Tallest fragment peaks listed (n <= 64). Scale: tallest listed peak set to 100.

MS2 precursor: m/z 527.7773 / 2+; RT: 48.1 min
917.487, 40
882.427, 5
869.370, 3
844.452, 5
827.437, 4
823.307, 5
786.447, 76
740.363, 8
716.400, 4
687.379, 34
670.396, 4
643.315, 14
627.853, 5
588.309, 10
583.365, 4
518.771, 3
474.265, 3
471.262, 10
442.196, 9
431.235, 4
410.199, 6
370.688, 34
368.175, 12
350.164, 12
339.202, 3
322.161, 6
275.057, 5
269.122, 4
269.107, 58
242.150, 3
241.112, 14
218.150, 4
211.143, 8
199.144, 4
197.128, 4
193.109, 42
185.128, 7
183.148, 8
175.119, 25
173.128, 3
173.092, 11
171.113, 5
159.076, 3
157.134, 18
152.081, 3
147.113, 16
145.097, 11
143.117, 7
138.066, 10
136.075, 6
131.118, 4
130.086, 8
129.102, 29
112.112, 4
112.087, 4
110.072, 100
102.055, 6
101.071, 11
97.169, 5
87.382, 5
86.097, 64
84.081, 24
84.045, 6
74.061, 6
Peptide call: HMVVNAVER (confident, 99%)
Modified residues: none; Calculated monoisotopic mass: 1053.5389 Da; Error: +1.0 ppm; Bond coverage: 6 of 8; Taxon: Drosophila melanogaster; Measured neutral mass: 1053.540 Da
Interpreted peaks: imm. H at 110.072 | y7 at 786.447 | b2 at 269.107 | y8 at 917.487 | y6 at 687.379 | y1 at 175.119 | a2 at 241.112 | b3-H2O at 350.164 | b3 at 368.175 | y5 at 588.309 | internal AV-CO at 143.117 | imm. E at 102.055 | imm. E-H2O at 84.045 | internal AV at 171.113 | imm. R-NH3 at 112.087 | internal VV at 199.144 | prec-H2O++ at 518.771 | y4 at 474.265

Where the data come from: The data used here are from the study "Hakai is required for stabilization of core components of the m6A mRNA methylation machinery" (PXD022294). Organism(s): Drosophila melanogaster. Sample details: strain: S2R+; material: cells; genotype: control knockdown (lacZ dsRNA). Digested with trypsin. Instrument used: Q Exactive Plus. Fragmentation used: HCD.